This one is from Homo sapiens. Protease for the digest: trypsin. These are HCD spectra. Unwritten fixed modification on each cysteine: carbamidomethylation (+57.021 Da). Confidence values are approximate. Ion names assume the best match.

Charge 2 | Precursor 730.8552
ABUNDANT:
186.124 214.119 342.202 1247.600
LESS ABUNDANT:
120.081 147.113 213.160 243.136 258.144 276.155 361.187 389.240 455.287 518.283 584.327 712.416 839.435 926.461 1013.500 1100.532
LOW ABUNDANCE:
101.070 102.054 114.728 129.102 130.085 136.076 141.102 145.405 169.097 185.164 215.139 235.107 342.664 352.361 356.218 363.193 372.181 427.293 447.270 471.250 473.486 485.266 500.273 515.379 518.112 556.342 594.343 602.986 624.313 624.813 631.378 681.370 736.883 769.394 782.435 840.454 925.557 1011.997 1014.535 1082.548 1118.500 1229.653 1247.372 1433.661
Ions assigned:
147.113 y1 +K
447.270 y4 +SGR
594.343 y5 +F
681.370 y6 +S
839.435 y8 +GT
926.461 y9 +S
1013.500 y10 +S
1100.532 y11 +S
1247.600 y12 +F
624.313 y12²⁺
214.119 b2 +NV
361.187 b3 +F
129.102 y1-H2O
130.085 y1-NH3
186.124 a2
235.107 internal-FS
120.081 Imm-F
624.813 y12²⁺+i
Putative peptide: NVFSSSGTSFSGRK
Certainty: near certain, 99%
Also possible: n/a
Chemical formula: C62H97N19O22 | Monoisotopic mass: 1459.7056 Da | Cleavages seen: 9 of 13 | Source protein: Nuclear pore complex protein Nup153 (NUP153, P49790) | Species: Homo sapiens | Residues the ladder does not order: N1-V2, G7-T8, S11-R13